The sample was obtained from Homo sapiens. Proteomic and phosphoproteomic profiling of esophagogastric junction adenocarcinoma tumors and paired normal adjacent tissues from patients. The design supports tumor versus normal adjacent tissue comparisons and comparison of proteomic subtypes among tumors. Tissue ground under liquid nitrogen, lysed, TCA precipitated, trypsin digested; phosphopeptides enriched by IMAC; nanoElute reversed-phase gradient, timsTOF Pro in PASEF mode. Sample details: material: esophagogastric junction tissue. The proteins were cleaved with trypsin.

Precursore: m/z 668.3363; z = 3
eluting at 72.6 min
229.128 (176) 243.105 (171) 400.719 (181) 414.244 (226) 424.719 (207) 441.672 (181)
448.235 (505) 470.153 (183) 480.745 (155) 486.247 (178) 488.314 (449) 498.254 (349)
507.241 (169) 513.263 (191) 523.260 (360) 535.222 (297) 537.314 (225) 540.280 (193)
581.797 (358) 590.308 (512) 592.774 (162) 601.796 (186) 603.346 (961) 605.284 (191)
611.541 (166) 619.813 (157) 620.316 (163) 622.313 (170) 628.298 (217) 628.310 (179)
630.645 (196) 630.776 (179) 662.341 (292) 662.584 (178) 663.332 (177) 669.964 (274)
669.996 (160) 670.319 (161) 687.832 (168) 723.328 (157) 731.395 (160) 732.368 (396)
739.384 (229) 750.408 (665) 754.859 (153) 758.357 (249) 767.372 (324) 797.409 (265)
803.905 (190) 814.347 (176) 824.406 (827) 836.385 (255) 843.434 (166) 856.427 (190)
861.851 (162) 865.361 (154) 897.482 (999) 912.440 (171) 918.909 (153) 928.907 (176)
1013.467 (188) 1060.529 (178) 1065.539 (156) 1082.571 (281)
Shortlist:
  [Carbamidomethyl]-ITHNPFGPGQFFDLSIR (long shot)
  ITH[Carbamidomethyl]NPFGPGQFFDLSIR (long shot)
Same sequence; the site is what is uncertain.
Neutral mass: 2001.987 Da
Peaks accounted for for the first candidate: 488.314 -> y4 | 603.346 -> y5 | 750.408 -> y6 | 897.482 -> y7 | 1082.571 -> y9 | 590.308 -> y10++ | 523.260 -> b4 | 620.316 -> b5 | 767.372 -> b6 | 824.406 -> b7 | 758.357 -> b13++ | 1065.539 -> y9-NH3 | 581.797 -> y10-NH3++ | 732.368 -> y13-NH3++ | 480.745 -> b9-H2O++ | 739.384 -> a6 | 662.341 -> parent-H2O+++